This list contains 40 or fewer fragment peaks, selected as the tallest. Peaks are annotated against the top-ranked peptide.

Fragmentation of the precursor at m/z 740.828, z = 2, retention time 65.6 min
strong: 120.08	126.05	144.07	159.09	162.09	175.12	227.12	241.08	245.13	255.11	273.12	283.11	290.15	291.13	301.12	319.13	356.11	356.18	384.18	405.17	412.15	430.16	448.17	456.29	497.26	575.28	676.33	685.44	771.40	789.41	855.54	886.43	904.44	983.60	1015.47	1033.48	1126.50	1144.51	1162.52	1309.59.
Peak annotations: 120.08 F immonium, 144.07 a1+, 175.12 y1+, 290.15 y2+, 291.13 a2+, 301.12 b2-H2O+, 319.13 b2+, 405.17 y3+, 430.16 b3-H2O+, 448.17 b3+, 575.28 y5+, 676.33 y6+, 771.40 y7-H2O+, 789.41 y7+, 886.43 y8-H2O+, 904.44 y8+, 1015.47 y9-H2O+, 1033.48 y9+, 1144.51 y10-H2O+, 1162.52 y10+, 1309.59 y11+
Candidate peptides:
  [Acetyl]-EFEEDLTGIDDR, 99%
Cleavages seen: 10 of 11
Precursor neutral mass: 1479.641 Da

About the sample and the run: Biological source: Homo sapiens. Experimental condition: clinical group: histologically normal; time: adult; material: testis; extract: SDS-PAGE gel protein fractionation; method: gel fractionation, LTQ Orbitrap Elite; fraction: 24. The proteins underwent trypsin digestion. Frag. method: HCD.